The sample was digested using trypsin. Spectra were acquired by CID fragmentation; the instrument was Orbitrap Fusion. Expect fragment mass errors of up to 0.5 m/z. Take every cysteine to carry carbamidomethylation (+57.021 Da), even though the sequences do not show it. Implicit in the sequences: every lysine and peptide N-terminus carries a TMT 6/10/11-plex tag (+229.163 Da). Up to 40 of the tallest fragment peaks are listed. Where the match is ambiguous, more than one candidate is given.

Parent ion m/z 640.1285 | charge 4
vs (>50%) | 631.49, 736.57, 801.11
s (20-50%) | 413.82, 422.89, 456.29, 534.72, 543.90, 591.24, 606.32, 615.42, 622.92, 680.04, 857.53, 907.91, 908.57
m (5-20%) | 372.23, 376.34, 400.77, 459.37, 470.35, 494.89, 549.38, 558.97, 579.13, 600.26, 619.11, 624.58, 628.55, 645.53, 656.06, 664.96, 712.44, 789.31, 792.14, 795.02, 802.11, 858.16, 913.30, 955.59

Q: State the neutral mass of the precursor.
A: 2556.485 Da, i.e. (m/z − 1.00728) × 4.

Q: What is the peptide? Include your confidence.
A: TGAFHTLELELQKPFVIR [almost certain, 99%]

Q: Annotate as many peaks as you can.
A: 372.23 -> b5 2+; 422.89 -> b6 2+; 459.37 -> b3; 494.89 -> y6 2+; 543.90 -> b8 2+; 558.97 -> y7 2+; 606.32 -> b4; 631.49 -> y5; 656.06 -> b10-H2O 2+; 664.96 -> b10 2+; 680.04 -> y9 2+; 712.44 -> b11-H2O 2+; 736.57 -> y10 2+; 801.11 -> y11 2+; 857.53 -> y12 2+

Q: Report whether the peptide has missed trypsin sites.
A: No site was missed.